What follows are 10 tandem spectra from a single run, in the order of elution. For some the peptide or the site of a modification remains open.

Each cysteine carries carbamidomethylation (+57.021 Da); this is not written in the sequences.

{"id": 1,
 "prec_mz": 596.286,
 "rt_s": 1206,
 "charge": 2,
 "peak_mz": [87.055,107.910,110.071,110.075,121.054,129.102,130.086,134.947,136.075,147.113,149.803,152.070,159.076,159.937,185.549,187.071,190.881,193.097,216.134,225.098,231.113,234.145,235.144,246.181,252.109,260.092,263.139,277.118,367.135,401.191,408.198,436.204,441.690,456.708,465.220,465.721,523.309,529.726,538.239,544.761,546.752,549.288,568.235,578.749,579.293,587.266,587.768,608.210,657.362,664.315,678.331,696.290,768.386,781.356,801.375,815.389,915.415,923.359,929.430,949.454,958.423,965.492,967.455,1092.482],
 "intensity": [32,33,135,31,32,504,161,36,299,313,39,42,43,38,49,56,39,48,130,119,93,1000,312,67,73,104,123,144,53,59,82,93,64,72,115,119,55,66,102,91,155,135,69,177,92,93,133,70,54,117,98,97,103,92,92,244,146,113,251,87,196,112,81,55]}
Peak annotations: no assignments
Top hit: unassigned

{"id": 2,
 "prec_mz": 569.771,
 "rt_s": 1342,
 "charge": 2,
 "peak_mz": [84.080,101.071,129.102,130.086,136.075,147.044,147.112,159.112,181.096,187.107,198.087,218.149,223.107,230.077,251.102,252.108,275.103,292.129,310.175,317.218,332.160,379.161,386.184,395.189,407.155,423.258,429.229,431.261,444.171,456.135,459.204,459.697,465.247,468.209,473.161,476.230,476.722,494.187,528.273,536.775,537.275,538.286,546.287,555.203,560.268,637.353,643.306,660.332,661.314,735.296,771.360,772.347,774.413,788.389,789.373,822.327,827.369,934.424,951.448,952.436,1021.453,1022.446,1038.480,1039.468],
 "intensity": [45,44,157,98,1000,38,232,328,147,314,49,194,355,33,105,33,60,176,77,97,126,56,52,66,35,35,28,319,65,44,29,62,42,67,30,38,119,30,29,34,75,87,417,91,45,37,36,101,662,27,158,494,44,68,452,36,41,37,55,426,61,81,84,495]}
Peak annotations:
- 147.112: y1
- 218.149: y2
- 317.218: y3
- 431.261: y4
- 546.287: y5
- 661.314: y6
- 789.373: y7
- 395.189: y7^2
- 952.436: y8
- 476.722: y8^2
- 1039.468: y9
- 187.107: b2
- 822.327: b7
- 129.102: y1-18
- 130.086: y1-17
- 643.306: y6-18
- 771.360: y7-18
- 772.347: y7-17
- 386.184: y7-18^2
- 934.424: y8-18
- 468.209: y8-17^2
- 1021.453: y9-18
- 1022.446: y9-17
- 332.160: b3-18
- 159.112: a2
- 223.107: int(SY-28)
- 230.077: int(N[Deamidated]N)
- 251.102: int(SY)
- 292.129: int(YQ)
- 379.161: int(SYQ)
- 407.155: int(YQD)
- 444.171: int(DN[Deamidated]NV)
- 473.161: int(QDN[Deamidated]N)
- 494.187: int(SYQD)
- 84.080: imm K-17
- 101.071: imm Q
- 136.075: imm Y
Top hit: VSYQDN[Deamidated]NVAK 95%
Theoretical neutral mass: 1137.5302 Da | Cleavages seen: 9 of 9

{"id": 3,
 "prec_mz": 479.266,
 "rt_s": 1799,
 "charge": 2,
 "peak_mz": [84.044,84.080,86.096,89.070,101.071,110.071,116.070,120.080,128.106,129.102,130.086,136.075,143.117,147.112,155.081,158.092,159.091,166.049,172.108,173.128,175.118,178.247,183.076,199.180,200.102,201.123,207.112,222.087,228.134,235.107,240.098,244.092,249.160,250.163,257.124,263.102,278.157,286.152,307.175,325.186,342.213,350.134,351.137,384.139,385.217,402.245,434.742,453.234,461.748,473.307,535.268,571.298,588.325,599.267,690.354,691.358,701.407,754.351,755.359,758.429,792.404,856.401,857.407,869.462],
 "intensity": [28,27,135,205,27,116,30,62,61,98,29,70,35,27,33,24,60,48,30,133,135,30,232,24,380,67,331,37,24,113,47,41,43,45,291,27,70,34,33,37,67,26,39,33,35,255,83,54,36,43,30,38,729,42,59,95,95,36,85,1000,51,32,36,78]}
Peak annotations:
- 175.118: y1
- 402.245: y3
- 588.325: y4
- 701.407: y5
- 758.429: y6
- 200.102: b2
- 257.124: b3
- 158.092: y1-17
- 385.217: y3-17
- 571.298: y4-17
- 286.152: y4-17^2
- 869.462: y7-17
- 183.076: b2-17
- 240.098: b3-17
- 172.108: a2
- 228.134: int(GK[Acetyl])
- 84.044: imm Q-17
- 86.096: imm L/I
- 101.071: imm Q
- 143.117: imm K(ac)
- 159.091: imm W
Top hit: AQGIWGK[Acetyl]R 90%
Theoretical neutral mass: 956.5192 Da | Cleavages seen: 5 of 7

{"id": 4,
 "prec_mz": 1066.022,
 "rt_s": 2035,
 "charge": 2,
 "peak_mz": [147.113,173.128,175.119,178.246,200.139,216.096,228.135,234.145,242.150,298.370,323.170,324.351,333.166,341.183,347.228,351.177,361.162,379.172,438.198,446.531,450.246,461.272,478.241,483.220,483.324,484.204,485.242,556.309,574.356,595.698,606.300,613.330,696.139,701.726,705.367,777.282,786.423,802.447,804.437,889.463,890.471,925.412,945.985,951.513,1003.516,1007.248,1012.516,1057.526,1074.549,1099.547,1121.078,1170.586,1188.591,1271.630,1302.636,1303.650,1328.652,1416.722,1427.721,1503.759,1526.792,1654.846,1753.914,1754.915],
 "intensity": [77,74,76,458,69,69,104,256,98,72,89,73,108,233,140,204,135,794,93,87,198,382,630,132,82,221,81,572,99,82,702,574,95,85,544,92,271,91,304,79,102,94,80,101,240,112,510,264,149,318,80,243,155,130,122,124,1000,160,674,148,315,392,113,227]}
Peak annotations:
- 147.113: y1
- 234.145: y2
- 347.228: y3
- 461.272: y4
- 574.356: y5
- 802.447: y7
- 889.463: y8
- 1003.516: y9
- 1074.549: y10
- 1188.591: y11
- 1302.636: y12
- 1170.586: y11-18
- 483.220: b5-18
- 484.204: b5-17
- 1303.650: y12 M+1
Top hit: QGSLDQSLNNANSNNINISK 99%
Theoretical neutral mass: 2130.0301 Da | Cleavages seen: 11 of 19

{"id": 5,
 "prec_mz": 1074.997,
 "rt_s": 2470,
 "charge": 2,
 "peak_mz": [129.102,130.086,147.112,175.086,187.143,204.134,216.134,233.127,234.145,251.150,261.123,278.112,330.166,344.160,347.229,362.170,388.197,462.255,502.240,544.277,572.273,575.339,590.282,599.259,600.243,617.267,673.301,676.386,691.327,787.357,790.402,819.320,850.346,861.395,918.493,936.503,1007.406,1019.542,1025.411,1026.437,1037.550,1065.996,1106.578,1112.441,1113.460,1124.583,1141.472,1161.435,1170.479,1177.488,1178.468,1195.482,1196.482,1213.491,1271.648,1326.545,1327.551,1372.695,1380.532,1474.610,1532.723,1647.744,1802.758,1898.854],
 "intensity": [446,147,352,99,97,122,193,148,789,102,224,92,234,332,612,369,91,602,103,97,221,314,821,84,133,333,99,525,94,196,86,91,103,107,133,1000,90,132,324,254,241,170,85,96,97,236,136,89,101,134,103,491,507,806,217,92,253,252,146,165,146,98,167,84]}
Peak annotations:
- 147.112: y1
- 234.145: y2
- 347.229: y3
- 462.255: y4
- 575.339: y5
- 676.386: y6
- 936.503: y8
- 1037.550: y9
- 1124.583: y10
- 1271.648: y11
- 1372.695: y12
- 1532.723: y13
- 1647.744: y14
- 388.197: b3
- 502.240: b4
- 617.267: b5
- 1025.411: b8
- 1112.441: b9
- 1213.491: b10
- 1802.758: b15
- 129.102: y1-18
- 130.086: y1-17
- 216.134: y2-18
- 918.493: y8-18
- 1019.542: y9-18
- 1106.578: y10-18
- 599.259: b5-18
- 600.243: b5-17
- 1007.406: b8-18
- 1195.482: b10-18
- 1065.996: parent-18^2
- 233.127: int(PY-28)
- 261.123: int(PY)
- 330.166: int(TLD)
- 344.160: int(TPY-18)
- 362.170: int(TPY)
- 590.282: int(PYTLD)
- 1196.482: b10-18 M+1
Top hit: KGW[Oxidation]NDCTFSTPYTLDLSK 75%

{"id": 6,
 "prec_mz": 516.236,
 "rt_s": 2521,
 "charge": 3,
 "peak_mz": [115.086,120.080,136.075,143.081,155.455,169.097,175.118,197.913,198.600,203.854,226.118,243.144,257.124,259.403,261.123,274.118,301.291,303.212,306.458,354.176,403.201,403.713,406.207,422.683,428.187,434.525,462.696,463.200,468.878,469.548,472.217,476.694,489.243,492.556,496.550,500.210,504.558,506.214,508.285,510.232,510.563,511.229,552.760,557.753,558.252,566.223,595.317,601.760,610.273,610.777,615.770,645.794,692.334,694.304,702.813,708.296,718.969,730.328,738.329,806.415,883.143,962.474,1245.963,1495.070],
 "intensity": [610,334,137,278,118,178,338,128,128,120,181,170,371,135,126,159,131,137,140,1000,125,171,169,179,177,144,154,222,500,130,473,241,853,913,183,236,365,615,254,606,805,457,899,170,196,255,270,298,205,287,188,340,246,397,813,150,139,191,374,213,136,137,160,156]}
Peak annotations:
- 175.118: y1
- 508.285: y4
- 595.317: y5
- 806.415: y7
- 403.713: y7^2
- 610.273: y10^2
- 645.794: y11^2
- 702.813: y12^2
- 468.878: y12^3
- 738.329: y13^2
- 492.556: y13^3
- 143.081: b2
- 257.124: b3
- 692.334: y6-17
- 601.760: y10-17^2
- 694.304: y12-17^2
- 115.086: a2
- 510.232: parent-18^3
- 510.563: parent-17^3
- 120.080: imm F
- 136.075: imm Y
- 610.777: y10^2 M+1
Top hit: AANADLFPNSIYGR plus a calcium ion in place of two protons (+37.947 Da), site not determined 90%

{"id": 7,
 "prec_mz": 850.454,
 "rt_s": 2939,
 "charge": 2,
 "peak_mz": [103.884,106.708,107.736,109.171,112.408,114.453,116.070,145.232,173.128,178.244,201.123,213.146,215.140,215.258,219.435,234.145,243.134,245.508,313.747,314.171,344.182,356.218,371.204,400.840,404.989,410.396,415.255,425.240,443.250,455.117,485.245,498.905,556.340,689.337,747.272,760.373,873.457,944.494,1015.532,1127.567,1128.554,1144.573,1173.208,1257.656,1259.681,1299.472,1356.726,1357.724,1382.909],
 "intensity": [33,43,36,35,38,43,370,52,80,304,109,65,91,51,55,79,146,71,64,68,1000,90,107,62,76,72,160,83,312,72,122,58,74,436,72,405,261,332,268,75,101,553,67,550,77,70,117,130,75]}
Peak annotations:
- 234.145: y2
- 371.204: y3
- 485.245: y4
- 689.337: y6
- 760.373: y7
- 873.457: y8
- 944.494: y9
- 1015.532: y10
- 1144.573: y11
- 1257.656: y12
- 1356.726: y13
- 201.123: b2
- 344.182: b3
- 443.250: b4
- 556.340: b5
- 425.240: b4-18
- 173.128: a2
- 415.255: a4
- 215.140: int(E[Methyl]V-28)
- 243.134: int(E[Methyl]V)
- 314.171: int(IEA)
- 356.218: int(LE[Methyl]V)
- 1357.724: y13 M+1
Top hit: SLE[Methyl]VIEAALAGFNHSK 85%
Theoretical neutral mass: 1698.8941 Da | Cleavages seen: 12 of 15 | Protein match: Small ribosomal subunit protein uS4 (rpsD, A0A0H5BM77) | Protein's organism: Prevotella intermedia

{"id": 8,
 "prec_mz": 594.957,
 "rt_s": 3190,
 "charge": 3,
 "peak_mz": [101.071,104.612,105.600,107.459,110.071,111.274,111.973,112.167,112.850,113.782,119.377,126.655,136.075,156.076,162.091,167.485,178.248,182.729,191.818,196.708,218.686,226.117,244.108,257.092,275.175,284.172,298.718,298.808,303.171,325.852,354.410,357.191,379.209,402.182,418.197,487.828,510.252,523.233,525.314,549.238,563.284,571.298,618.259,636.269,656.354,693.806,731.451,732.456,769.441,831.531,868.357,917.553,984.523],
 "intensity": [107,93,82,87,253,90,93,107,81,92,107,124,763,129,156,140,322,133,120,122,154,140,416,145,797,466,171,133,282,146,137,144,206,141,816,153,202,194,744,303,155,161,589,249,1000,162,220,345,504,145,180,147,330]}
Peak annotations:
- 284.172: y2
- 525.314: y5
- 656.354: y6
- 769.441: y7
- 984.523: y9
- 303.171: b2
- 418.197: b3
- 549.238: b4
- 636.269: b5
- 618.259: b5-18
- 868.357: b7-18
- 275.175: a2
- 379.209: int(GALH)
- 101.071: imm Q
- 110.071: imm H
- 136.075: imm Y
Top hit: [Delta:H(2)C(2)]-LYDMSYSQLMGALHK 90%
Theoretical neutral mass: 1781.8481 Da | Cleavages seen: 9 of 14 | Protein match: Large ribosomal subunit protein bL20 (prlT, A0A0H5B4H1) | Protein's organism: Prevotella intermedia

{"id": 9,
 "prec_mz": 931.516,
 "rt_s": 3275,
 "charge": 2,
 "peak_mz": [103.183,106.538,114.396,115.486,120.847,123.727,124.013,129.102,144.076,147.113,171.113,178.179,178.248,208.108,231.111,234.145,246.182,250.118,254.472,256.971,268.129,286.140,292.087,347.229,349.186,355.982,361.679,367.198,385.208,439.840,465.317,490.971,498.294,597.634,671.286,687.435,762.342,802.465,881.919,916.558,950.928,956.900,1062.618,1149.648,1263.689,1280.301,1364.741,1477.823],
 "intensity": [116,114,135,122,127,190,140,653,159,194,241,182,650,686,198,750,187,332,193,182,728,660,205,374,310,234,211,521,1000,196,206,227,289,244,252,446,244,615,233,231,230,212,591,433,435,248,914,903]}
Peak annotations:
- 147.113: y1
- 234.145: y2
- 347.229: y3
- 687.435: y6
- 802.465: y7
- 1062.618: y9
- 1149.648: y10
- 1263.689: y11
- 1364.741: y12
- 1477.823: y13
- 286.140: b2
- 385.208: b3
- 498.294: b4
- 129.102: y1-18
- 268.129: b2-18
- 367.198: b3-18
Top hit: [Acetyl]-DKVLTNSFLDLNLISK 80% or DK[Acetyl]VLTNSFLDLNLISK 10%

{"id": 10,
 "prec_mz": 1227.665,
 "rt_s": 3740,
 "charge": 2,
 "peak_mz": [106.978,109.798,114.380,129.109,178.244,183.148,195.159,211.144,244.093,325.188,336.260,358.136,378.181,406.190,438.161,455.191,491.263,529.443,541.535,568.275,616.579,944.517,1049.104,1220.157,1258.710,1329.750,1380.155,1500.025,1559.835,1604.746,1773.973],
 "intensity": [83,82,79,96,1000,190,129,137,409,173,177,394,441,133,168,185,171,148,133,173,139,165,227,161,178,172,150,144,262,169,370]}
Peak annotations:
- 378.181: y3
- 491.263: y4
- 1258.710: y11
- 1329.750: y12
- 1559.835: y14
- 1773.973: y16
- 1049.104: y19^2
- 244.093: b2
- 358.136: b3
- 455.191: b4
- 568.275: b5
- 438.161: b4-17
- 183.148: int(PI-28)
- 211.144: int(PI)
- 325.188: int(NPI)
Top hit: N[Deamidated]QNPIITLETADKQLLGLICAK 75% or NQ[Deamidated]NPIITLETADKQLLGLICAK 15%
Protein match: Large ribosomal subunit protein uL6 (rplF, A0A2A6EDS4) | Protein's organism: Prevotella intermedia

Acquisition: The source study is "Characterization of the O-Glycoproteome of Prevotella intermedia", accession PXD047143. The sample under study is from Prevotella intermedia ATCC 25611 = DSM 20706. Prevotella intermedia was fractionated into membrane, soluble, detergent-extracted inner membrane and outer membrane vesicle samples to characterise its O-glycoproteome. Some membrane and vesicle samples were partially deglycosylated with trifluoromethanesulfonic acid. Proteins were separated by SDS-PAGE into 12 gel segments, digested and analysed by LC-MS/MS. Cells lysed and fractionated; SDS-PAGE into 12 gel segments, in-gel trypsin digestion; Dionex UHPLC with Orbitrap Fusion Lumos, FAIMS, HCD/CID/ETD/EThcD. Sample details: strain: ATCC 25611. The digestion used trypsin. The spectra were recorded on Orbitrap Fusion Lumos.